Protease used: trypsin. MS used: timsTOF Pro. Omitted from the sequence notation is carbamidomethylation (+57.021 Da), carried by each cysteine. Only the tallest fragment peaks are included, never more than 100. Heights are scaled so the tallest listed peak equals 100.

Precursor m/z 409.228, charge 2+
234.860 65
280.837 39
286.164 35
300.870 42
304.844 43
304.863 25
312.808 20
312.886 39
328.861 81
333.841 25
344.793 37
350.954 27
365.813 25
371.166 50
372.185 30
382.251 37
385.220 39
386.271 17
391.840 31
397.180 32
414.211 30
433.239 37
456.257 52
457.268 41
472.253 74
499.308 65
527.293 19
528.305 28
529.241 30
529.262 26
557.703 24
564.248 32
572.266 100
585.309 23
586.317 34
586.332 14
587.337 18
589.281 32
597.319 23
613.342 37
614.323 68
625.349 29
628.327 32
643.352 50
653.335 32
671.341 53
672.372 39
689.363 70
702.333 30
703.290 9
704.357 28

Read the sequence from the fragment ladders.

The precursor is at m/z 409.228, its charge is 2+, and its neutral mass is 816.441 Da.

b ions in order from the N-terminus, measured from a proton (1.007):
b? 385.220: +384.213 = a gap, left open
b? 456.257: +71.037 = A
b? 527.293: +71.036 = A
b? 614.323: +87.030 = S
b? 671.341: +57.018 = G
Remainder from the last b ion to MH+ minus water: 128.10 = K

Putting the steps together: {384.213}AASGK. This is not a full sequence.

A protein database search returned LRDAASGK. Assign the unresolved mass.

- LRD: calculated 384.212, observed 384.213
Peptide mass: 816.445 Da (calculated).

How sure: near certain
Peak annotations: {"y5": 433.24, "y7": 704.36, "b3": 385.22, "b4": 456.26, "b5": 527.29, "b6": 614.32, "b7": 671.34, "b7-H2O": 653.34, "a6": 586.33, "a7": 643.35}